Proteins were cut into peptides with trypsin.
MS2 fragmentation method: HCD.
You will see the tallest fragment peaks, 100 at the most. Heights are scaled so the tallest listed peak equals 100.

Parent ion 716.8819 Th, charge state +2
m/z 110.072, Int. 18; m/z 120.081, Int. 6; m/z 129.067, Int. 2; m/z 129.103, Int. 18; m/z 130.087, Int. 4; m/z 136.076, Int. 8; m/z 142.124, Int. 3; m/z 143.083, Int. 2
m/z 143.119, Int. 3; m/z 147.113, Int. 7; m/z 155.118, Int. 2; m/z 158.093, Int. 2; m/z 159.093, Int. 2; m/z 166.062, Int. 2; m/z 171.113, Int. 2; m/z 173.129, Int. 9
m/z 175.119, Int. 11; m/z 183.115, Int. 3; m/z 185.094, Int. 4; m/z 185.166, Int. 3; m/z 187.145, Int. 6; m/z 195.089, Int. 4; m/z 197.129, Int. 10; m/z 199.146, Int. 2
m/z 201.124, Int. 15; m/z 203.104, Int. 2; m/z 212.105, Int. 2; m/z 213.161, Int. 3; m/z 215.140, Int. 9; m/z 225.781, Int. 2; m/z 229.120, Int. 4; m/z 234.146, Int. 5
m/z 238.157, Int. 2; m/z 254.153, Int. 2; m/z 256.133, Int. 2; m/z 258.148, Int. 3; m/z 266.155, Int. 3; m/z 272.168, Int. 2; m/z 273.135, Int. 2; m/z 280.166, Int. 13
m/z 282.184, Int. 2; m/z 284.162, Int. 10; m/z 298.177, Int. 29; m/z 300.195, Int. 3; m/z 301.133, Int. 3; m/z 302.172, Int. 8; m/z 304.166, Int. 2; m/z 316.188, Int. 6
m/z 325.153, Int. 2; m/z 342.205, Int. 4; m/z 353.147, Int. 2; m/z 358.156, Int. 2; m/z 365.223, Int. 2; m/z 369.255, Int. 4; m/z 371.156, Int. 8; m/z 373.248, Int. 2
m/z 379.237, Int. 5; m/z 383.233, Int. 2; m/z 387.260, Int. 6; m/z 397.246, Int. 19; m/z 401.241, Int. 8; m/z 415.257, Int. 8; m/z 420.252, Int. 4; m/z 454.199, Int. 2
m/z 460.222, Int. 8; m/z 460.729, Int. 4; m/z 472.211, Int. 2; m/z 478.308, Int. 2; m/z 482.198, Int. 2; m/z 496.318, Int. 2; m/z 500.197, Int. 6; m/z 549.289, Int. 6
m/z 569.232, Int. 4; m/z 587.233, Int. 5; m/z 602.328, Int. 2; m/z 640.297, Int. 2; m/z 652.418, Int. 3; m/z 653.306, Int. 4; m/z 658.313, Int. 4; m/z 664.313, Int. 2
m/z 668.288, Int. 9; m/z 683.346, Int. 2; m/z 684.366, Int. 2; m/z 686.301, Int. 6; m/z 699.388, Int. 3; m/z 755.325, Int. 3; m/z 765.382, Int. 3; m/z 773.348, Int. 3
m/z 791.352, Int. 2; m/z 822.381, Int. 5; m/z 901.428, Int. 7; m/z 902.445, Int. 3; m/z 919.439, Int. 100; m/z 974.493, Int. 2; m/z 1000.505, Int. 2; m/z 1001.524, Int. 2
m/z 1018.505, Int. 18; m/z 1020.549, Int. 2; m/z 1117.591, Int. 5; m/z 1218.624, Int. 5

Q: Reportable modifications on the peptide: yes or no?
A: Nope.

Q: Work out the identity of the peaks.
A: 147.11 is y1 +K; 234.15 is y2 +S; 420.25 is y4 +SV; 549.29 is y5 +E; 664.31 is y6 +D; 822.38 is y8 +GT; 919.44 is y9 +P; 460.22 is y9(2+); 1018.51 is y10 +V; 1218.62 is y12 +TV; 215.14 is b2 +IT; 316.19 is b3 +T; 415.26 is b4 +V; 129.10 is y1-H2O; 130.09 is y1-NH3; 901.43 is y9-H2O; 1000.51 is y10-H2O; 197.13 is b2-H2O; 298.18 is b3-H2O; 397.25 is b4-H2O; 496.32 is b5-H2O; 187.15 is a2; 387.26 is a4; 173.13 is internal-TV-CO; 183.12 is internal-TV-H2O; 185.09 is internal-TT-H2O; 199.15 is internal-VV; 201.12 is internal-TV; 203.10 is internal-TT; 282.18 is internal-TVV-H2O; 284.16 is internal-TTV-H2O; 300.20 is internal-TVV; 302.17 is internal-TTV; 371.16 is internal-PGTD; 401.24 is internal-TTVV; 500.20 is internal-PGTDE; 587.23 is internal-PGTDES

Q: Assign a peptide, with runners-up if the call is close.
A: ITTVVPGTDESVSK
Estimated confidence: almost certain

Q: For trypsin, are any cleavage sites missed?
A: No missed cleavages.

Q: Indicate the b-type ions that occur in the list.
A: b2, b3 and b4.

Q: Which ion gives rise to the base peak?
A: m/z 919.439 is identified as y9, representing the last 9 residues (PGTDESVSK), charge 1+.